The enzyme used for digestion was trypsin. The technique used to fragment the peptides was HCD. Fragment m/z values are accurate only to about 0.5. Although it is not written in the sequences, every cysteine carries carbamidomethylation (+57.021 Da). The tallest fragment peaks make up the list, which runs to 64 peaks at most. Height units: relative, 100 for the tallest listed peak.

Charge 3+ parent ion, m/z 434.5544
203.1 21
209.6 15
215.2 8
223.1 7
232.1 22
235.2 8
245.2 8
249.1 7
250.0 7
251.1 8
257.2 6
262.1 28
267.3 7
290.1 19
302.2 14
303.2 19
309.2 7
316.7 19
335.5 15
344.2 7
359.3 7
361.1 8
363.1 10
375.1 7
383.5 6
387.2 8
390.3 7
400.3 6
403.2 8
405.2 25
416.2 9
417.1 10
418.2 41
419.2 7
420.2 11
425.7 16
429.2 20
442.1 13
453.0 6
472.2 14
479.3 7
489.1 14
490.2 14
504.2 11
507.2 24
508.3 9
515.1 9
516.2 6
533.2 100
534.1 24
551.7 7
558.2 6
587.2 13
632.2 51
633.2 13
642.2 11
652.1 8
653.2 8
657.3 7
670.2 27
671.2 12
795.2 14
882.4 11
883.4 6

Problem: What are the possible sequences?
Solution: KAGYSYVDDRK
Confidence: 99%
Other contenders: none

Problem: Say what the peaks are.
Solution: 533.2 (y4) | 632.2 (y5) | 418.2 (y3) | 670.2 (b6) | 534.1 (y4 M+1) | 507.2 (b5) | 316.7 (y5++) | 303.2 (y2) | 209.6 (y3++) | 795.2 (y6) | 633.2 (y5 M+1) | 587.2 (y10++) | 671.2 (b6 M+1) | 882.4 (y7) | 420.2 (b4) | 508.3 (b5 M+1) | 245.2 (b5-H2O++) | 419.2 (y3 M+1) | 551.7 (y9++) | 257.2 (b3) | 883.4 (y7 M+1) | 400.3 (y3-H2O)

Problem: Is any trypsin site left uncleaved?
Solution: Missed cleavage count: 2; located after K1 and R10.

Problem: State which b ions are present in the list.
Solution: b3, b4, b5 and b6.

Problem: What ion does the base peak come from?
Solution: You are looking at y4 at m/z 533.2, which corresponds to the last 4 residues (DDRK), charge 1+.